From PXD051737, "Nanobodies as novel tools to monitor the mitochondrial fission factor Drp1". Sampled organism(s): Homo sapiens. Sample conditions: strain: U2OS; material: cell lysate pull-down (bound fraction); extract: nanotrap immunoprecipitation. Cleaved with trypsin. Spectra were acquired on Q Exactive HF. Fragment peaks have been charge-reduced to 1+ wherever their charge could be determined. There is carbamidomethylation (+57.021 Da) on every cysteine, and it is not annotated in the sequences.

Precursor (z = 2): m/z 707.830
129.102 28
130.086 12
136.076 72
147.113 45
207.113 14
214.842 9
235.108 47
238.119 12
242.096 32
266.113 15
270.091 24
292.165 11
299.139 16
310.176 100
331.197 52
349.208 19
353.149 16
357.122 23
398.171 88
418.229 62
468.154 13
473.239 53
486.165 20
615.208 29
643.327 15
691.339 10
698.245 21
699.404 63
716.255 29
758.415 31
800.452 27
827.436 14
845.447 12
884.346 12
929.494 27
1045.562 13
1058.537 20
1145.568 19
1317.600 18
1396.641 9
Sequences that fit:
1. GNEPGSDRSPSPSK (90%)
Modifications: none
Chemical formula: C56H91N19O24
Theoretical neutral mass: 1413.6484 Da
Explained intensity: 28%
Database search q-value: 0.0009
Species: Homo sapiens
Neutral mass: 1413.645 Da
Residues the ladder does not order: G1-P4, G5-D7, R8-P10, P12-S13
Annotation: 129.102 -> y1-H2O | 130.086 -> y1-NH3 | 147.113 -> y1 | 331.197 -> y3 | 398.171 -> b4 | 418.229 -> y4 | 758.415 -> y7